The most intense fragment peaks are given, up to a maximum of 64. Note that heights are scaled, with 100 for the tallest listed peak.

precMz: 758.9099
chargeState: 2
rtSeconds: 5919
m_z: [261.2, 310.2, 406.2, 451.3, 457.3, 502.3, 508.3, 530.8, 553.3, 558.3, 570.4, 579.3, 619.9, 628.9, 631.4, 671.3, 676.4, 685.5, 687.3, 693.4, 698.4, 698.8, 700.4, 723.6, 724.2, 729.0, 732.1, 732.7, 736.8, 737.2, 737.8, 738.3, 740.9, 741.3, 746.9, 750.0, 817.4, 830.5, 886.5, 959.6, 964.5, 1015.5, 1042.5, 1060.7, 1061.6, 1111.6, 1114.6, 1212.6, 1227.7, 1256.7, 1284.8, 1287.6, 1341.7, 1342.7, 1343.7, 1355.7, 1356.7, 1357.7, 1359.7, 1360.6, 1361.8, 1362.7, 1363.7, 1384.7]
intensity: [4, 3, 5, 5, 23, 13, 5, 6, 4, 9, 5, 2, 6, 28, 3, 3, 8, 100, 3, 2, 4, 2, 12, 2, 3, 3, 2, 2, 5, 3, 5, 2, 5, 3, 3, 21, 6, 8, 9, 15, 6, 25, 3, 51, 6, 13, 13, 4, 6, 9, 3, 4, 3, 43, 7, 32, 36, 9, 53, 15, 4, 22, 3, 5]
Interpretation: (tmtpro)-TFFWEVIDR
Confidence: firm
Other candidates: none
PTMs: a TMTpro tag on the N-terminus
Precursor mass error: +0.4 ppm
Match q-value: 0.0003
Protein: 4-hydroxyphenylpyruvate dioxygenase (KY5_6719, A0A291QJN3)
Protein's organism: Streptomyces formicae
Neutral mass: 1515.805 Da
Residues the ladder does not order: none
Peak annotations: {"b1+": 406.2, "y4+": 502.3, "b2+": 553.3, "y5+": 631.4, "b3+": 700.4, "prec-H2O++": 750.0, "y6+": 817.4, "b4+": 886.5, "y7+": 964.5, "b5+": 1015.5, "y8+": 1111.6, "b6+": 1114.6, "b7+": 1227.7, "b8+": 1342.7, "b8+ 13C": 1343.7}

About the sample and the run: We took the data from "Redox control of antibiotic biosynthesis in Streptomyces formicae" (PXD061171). The sample was obtained from Streptomyces formicae. Experimental condition: material: whole-cell biomass; medium: SFM agar; time: 5 days growth. The peptides come from proteins digested with trypsin. The fragmentation method was CID, and the measurements were made on Orbitrap Eclipse. Fragment masses are of low resolution, good to about 0.5 m/z.